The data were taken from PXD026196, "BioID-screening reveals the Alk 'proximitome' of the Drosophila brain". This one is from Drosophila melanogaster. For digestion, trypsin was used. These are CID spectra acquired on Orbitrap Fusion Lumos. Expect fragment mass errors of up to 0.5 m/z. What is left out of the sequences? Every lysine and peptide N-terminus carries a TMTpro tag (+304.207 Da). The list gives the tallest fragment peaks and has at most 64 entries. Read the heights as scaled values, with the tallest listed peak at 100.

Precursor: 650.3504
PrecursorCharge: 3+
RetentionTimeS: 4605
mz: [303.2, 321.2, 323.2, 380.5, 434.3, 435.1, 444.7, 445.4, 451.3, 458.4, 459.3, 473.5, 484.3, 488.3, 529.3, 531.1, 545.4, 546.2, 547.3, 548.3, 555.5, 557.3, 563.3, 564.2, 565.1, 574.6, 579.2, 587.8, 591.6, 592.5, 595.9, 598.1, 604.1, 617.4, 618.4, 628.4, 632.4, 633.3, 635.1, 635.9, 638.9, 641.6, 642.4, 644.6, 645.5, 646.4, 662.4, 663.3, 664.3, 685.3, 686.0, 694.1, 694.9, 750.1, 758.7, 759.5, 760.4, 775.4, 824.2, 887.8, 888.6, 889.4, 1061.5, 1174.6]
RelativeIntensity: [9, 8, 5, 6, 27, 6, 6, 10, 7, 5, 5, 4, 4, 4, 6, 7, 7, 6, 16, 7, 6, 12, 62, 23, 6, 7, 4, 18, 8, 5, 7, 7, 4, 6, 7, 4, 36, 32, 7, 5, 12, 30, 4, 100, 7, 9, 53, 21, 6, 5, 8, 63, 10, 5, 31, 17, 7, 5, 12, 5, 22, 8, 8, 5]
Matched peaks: 303.2: y2 +QR; 563.3: y4 +EM; 662.4: y5 +V; 775.4: y6 +L; 445.4: y7^2+ +N; 1061.5: y9 +GD; 595.9: y10^2+ +E; 547.3: b2 +EL; 646.4: b3 +V; 888.6: b5 +LE; 1174.6: b8 +GDN; 587.8: b8^2+; 694.1: b10^2+ +LV; 824.2: b12^2+ +EM; 628.4: b3-18; 618.4: a3; 434.3: b1 or y3; 758.7: y13^2+ or b11^2+; 548.3: b2 isotope; 564.2: y4 isotope; 663.3: y5 isotope
Top candidate: ELVLEGDNLVEMQR
Confidence in the match: firm
Could also be: nothing close
Mass error: +1.7 ppm | Explained intensity: 48% | Protein: Acetyl-CoA carboxylase, isoform A (Acc, A1Z784) | Location: 1768-1781 | Measured neutral mass: 1948.029 Da | Stretches of unproven order: E1-L2, G6-D7, E11-M12, Q13-R14